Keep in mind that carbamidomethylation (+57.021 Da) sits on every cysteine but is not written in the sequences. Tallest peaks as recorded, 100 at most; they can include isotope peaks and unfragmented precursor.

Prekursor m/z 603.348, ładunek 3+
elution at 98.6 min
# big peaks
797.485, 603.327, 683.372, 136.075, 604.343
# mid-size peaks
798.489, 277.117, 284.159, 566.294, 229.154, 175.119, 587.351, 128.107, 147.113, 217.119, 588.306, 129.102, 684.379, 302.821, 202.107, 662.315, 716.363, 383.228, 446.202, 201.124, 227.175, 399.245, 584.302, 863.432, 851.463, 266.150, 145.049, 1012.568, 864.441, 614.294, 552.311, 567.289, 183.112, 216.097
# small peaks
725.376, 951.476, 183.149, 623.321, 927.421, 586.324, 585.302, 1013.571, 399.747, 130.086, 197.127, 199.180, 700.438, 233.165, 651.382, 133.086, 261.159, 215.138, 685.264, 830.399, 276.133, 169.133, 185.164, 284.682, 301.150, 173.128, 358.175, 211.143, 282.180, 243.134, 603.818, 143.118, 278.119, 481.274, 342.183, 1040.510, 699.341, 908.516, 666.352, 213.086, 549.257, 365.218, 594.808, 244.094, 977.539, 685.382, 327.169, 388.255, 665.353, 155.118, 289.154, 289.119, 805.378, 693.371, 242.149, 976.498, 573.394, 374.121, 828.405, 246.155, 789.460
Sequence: [Acetyl]-LQVSNVLSQPLAQAAVK
P(correct): 0.85
Chemical formula: C80H138N22O25 | Theoretical neutral mass: 1807.0203 Da | Intensity explained: 40% | Bonds covered: 10 of 16 | Residues the ladder does not order: L1-Q2, S4-N5, S8-Q9, A12-Q13, A14-V16
Peak identities: 147.113: y1; 388.255: y4; 587.351: y6; 700.438: y7; 797.485: y8; 399.245: y8++; 1012.568: y10; 284.159: b2; 383.228: b3; 584.302: b5; 683.372: b6; 129.102: y1-H2O; 130.086: y1-NH3; 229.154: y2-NH3; 908.516: y9-NH3; 266.150: b2-H2O; 365.218: b3-H2O; 566.294: b5-H2O; 665.353: b6-H2O; 666.352: b6-NH3; 128.107: a1; 242.149: int AAV; 282.180: int PLA; 301.150: int VSN; 481.274: int PLAQA; 552.311: int PLAQAA; 399.747: y8++ 13C; 585.302: b5 13C; 684.379: b6 13C; 685.382: b6 13C2; 798.489: y8 13C; 1013.571: y10 13C

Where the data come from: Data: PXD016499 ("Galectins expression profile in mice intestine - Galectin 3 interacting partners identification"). The material is from Mus musculus. The protein sample was treated with trypsin for digestion. MS2 fragmentation method: HCD.